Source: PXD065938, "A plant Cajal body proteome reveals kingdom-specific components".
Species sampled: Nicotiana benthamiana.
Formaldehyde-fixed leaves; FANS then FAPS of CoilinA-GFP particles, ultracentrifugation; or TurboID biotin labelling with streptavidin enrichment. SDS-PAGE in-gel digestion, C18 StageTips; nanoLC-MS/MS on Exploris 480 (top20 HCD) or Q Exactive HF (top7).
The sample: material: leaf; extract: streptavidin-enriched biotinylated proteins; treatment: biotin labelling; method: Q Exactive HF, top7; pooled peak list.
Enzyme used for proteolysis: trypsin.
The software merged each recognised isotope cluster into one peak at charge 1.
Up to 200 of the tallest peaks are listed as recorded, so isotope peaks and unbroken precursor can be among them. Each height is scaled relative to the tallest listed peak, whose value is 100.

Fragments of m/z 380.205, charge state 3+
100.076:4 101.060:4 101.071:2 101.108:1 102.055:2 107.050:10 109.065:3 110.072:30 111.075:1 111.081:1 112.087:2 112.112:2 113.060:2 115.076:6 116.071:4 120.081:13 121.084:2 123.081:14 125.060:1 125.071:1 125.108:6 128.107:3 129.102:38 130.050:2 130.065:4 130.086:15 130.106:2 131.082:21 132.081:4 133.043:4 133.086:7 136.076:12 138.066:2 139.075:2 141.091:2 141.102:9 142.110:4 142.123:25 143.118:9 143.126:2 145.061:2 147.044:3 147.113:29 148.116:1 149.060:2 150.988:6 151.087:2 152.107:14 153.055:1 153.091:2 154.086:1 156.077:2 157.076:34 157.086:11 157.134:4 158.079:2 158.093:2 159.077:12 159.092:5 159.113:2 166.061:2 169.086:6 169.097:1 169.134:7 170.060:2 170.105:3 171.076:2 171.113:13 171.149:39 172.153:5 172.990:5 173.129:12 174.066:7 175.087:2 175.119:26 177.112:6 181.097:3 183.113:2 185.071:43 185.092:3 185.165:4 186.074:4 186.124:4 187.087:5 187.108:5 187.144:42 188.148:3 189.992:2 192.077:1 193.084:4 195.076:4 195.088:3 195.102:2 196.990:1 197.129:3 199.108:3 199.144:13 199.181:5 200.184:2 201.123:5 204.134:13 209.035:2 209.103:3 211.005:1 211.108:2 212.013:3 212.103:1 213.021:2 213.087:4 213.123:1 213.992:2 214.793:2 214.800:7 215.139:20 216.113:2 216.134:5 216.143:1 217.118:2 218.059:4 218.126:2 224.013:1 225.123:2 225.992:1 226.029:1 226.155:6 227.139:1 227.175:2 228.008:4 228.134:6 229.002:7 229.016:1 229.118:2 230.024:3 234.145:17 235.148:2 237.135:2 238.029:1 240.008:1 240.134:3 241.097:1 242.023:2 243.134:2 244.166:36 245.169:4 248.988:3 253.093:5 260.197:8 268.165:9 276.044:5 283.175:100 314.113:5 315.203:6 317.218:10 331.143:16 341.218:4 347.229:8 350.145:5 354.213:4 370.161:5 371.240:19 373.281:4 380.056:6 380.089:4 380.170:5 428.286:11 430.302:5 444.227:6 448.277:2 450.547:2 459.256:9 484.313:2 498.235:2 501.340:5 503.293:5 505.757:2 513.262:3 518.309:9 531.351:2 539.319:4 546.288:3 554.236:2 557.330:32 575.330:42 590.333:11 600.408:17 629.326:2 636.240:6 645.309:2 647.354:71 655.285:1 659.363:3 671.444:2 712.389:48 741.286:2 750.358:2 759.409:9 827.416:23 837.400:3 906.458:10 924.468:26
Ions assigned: y1 (175.12) | y3 (371.24) | y3^2 (186.12) | y4 (518.31) | y5 (575.33) | y6 (712.39) | y7 (827.42) | y8 (924.47) | y9^2 (513.26) | b2 (215.14) | y1-NH3 (158.09) | y3-NH3 (354.21) | y8-H2O (906.46) | b2-H2O (197.13) | b7-H2O (750.36) | a2 (187.14) | int(PDH) (350.15) | int(PDHGF) (554.24) | imm H (110.07) | imm R-NH3 (112.09) | imm F (120.08) | imm H isotope (111.08) | imm F isotope (121.08) | a2 isotope (188.15) | b2 isotope (216.14)
Candidate sequences: {"LTPDHGFPVR": 0.99}
Molecular formula: C52H79N15O14
Theoretical neutral mass: 1137.5931 Da
Explained intensity: 22%
Bonds covered: 8 of 9
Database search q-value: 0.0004
Stretches of unproven order: P8-V9